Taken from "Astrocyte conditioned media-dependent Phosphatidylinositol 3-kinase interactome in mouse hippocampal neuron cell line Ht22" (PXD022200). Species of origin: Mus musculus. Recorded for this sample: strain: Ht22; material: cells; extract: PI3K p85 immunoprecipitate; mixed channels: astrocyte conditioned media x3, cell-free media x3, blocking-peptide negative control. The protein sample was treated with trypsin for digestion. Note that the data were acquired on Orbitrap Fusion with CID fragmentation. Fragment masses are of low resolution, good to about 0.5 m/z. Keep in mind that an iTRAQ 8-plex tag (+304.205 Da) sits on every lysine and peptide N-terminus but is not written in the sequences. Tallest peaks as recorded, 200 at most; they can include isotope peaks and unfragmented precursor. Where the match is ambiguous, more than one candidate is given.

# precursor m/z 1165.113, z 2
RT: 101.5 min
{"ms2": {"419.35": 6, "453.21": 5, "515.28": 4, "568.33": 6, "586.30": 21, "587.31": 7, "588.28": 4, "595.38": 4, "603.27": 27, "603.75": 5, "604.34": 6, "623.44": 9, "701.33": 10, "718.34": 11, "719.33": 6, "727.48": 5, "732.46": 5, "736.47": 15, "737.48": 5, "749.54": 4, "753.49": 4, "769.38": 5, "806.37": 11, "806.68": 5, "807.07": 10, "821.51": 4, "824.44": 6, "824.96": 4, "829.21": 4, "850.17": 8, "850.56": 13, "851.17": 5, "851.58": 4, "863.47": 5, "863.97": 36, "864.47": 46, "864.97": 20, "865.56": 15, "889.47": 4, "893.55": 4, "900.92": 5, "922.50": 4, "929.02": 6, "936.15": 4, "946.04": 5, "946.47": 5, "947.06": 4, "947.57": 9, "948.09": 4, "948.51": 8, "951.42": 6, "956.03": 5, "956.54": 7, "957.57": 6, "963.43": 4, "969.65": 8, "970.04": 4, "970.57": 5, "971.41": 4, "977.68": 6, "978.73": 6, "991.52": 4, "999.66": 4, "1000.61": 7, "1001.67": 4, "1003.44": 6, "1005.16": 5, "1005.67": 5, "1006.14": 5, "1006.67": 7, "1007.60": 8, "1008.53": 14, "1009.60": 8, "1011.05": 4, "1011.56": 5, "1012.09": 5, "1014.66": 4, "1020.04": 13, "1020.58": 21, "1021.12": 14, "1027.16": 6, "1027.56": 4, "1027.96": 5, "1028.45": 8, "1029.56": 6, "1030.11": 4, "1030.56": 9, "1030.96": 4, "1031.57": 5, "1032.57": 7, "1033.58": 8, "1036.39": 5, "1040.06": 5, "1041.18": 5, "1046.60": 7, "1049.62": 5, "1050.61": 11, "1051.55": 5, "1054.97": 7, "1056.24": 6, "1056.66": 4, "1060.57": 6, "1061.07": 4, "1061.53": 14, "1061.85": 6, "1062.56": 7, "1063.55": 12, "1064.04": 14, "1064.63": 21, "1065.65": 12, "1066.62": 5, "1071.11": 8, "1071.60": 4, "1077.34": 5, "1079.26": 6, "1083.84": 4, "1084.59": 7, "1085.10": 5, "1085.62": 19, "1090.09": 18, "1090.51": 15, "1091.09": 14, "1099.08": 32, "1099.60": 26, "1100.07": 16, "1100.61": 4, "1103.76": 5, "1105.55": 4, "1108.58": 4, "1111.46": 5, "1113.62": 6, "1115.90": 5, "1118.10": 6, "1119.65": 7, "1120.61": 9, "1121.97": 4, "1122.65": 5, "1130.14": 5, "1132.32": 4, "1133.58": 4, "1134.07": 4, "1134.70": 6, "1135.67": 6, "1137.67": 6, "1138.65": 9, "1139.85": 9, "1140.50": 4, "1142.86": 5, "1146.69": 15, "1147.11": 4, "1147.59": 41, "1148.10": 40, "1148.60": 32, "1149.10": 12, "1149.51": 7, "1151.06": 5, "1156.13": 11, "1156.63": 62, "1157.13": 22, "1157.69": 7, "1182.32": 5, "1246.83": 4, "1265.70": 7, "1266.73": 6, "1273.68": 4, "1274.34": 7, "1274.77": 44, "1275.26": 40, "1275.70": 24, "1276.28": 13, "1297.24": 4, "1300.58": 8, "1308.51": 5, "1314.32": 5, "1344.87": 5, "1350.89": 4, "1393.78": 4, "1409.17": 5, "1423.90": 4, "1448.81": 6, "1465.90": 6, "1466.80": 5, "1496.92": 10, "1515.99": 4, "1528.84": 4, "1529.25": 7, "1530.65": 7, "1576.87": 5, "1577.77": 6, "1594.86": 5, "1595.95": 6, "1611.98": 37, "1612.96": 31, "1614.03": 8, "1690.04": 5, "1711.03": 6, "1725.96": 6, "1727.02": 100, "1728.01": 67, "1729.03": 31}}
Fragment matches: 603.27 -> y(6), 718.34 -> y(7), 1265.70 -> y(9), 623.44 -> b(3), 736.47 -> b(4), 864.47 -> b(5), 1064.63 -> b(7), 1496.92 -> b(8), 1611.98 -> b(9), 1727.02 -> b(10), 863.97 -> b(10)^2, 1020.04 -> b(13)^2, 1063.55 -> b(14)^2, 1099.08 -> b(15)^2, 586.30 -> y(6)-17, 701.33 -> y(7)-17, 1046.60 -> b(7)-18, 595.38 -> a(3), 1156.13 -> p-18^2, 587.31 -> y(6)-17+i, 719.33 -> y(7)+i, 737.48 -> b(4)+i, 1065.65 -> b(7)+i, 1266.73 -> y(9)+i, 1612.96 -> b(9)+i, 1728.01 -> b(10)+i
Interpretation: NGFIQSLKDDPSQSAN (high, 99%)
Modifications: only the fixed ones
Monoisotopic mass: 2328.2171 Da
Matched intensity: 28%
From protein: Immunoglobulin G-binding protein A (spa, P38507)
Taxon: Staphylococcus aureus
Peptide ends: one end was not made by the enzyme
Order taken from the database: N1-F3, S6-L7, P11-Q13